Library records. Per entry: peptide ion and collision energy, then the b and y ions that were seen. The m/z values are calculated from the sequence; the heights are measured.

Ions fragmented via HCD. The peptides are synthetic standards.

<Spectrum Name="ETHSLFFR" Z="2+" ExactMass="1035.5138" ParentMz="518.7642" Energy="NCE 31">
<mz>669.372 403.719 582.340 469.256 175.119 806.431 454.243 322.187 368.156 455.188 231.098 568.273 907.478 715.341 862.409 291.674</mz>
<int>100 72 33 26 22 21 15 13 8 3 3 2 1 1 1 1</int>
<annotation>"y5" "y6^2" "y4" "y3" "y1" "y6" "y7^2" "y2" "b3" "b4" "b2" "b5" "y7" "b6" "b7" "y4^2"</annotation>
</Spectrum>

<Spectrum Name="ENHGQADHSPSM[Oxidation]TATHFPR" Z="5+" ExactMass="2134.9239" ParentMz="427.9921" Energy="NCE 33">
<mz>272.172 419.240 278.653 175.119 556.299 657.347 364.696 329.177 415.219 728.384 829.432 488.737 210.124 445.181 532.253 622.260 752.296 488.697 580.779 387.522 624.296 381.152 889.355 580.739 1063.499 355.171 566.232 244.093 326.160 136.589</mz>
<int>100 100 66 58 52 45 39 36 27 15 13 7 7 5 5 4 4 4 4 4 3 3 2 2 2 2 2 1 1 1</int>
<annotation>"y2" "y3" "y4^2" "y1" "y4" "y5" "y6^2" "y5^2" "y7^2" "y6" "y7" "y8^2" "y3^2" "b8^2" "y9^2" "b17^3" "b7" "b9^2" "y10^2" "y10^3" "y11^2" "b3" "b8" "b11^2" "y9" "y9^3" "b5" "b2" "y8^3" "y2^2"</annotation>
</Spectrum>

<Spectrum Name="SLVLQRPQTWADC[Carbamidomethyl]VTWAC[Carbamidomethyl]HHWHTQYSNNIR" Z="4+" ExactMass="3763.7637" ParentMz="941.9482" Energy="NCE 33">
<mz>201.123 1132.549 1055.974 1318.629 300.192 175.119 1005.450 1188.890 995.490 912.411 1455.688 1395.738 1023.595 603.321 1155.867 697.436 894.443 1278.556 1185.524 1226.584 1243.037 766.384 1118.172 1105.509 728.347 796.877 876.892 922.547 1280.711 1555.769 1075.486 1209.674 288.203</mz>
<int>100 65 56 50 47 37 36 34 33 32 29 29 25 23 22 22 21 20 20 19 19 17 16 15 14 13 12 10 9 9 8 8 6</int>
<annotation>"b2" "y9" "y16^2" "y10" "b3" "y1" "y15^2" "y28^3" "y8" "y14^2" "y11" "b12" "b9" "y5" "y27^3" "b6" "y7" "y20^2" "y18^2" "y29^3" "y19^2" "y6" "y26^3" "y17^2" "y11^2" "y12^2" "y13^2" "b8" "b11" "b13" "y25^3" "b10" "y2"</annotation>
</Spectrum>

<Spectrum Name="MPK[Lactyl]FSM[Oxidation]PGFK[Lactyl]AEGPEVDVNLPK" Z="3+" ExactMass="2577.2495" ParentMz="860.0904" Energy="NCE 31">
<mz>147.113 244.166 1067.573 810.352 1010.552 964.427 429.217 1267.653 1196.616 505.779 332.162 784.456 471.293 913.499 663.317 482.717 576.285 1111.495 1111.511 634.330 756.349 1216.579 343.198 1075.527 784.860 556.251 454.206 833.386 656.309 1467.769 236.150 1054.489</mz>
<int>100 24 20 20 19 16 14 13 11 10 8 7 6 6 5 5 4 4 4 3 2 2 1 1 1 1 1 1 1 1 1 1</int>
<annotation>"y1" "y2" "y10" "b6" "y9" "b8" "b3" "y12" "y11" "y9^2" "b5^2" "y7" "y4" "y8" "b5" "b8^2" "b4" "b9" "b19^2" "y12^2" "b12^2" "b21^2" "y6^2" "y19^2" "b13^2" "b9^2" "b7^2" "b14^2" "b10^2" "y13" "y4^2" "b18^2"</annotation>
</Spectrum>

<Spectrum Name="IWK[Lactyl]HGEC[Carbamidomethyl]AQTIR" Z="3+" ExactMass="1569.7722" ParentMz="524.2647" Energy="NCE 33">
<mz>175.119 517.309 588.346 389.251 934.441 500.287 288.203 300.171 823.410 412.208</mz>
<int>100 42 34 29 20 18 11 10 8 4</int>
<annotation>"y1" "y4" "y5" "y3" "y8" "b3" "y2" "b2" "b6" "b6^2"</annotation>
</Spectrum>

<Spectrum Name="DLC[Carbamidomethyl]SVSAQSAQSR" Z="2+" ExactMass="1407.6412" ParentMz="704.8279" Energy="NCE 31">
<mz>834.406 175.119 676.337 1020.507 933.475 389.149 229.118 548.279 747.374 262.151 390.210 476.181 1180.537 733.319 647.314 590.772</mz>
<int>100 50 43 32 30 29 24 15 15 10 8 5 4 3 3 2</int>
<annotation>"y8" "y1" "y6" "y10" "y9" "b3" "b2" "y5" "y7" "y2" "y3" "b4" "y11" "b7" "y12^2" "y11^2"</annotation>
</Spectrum>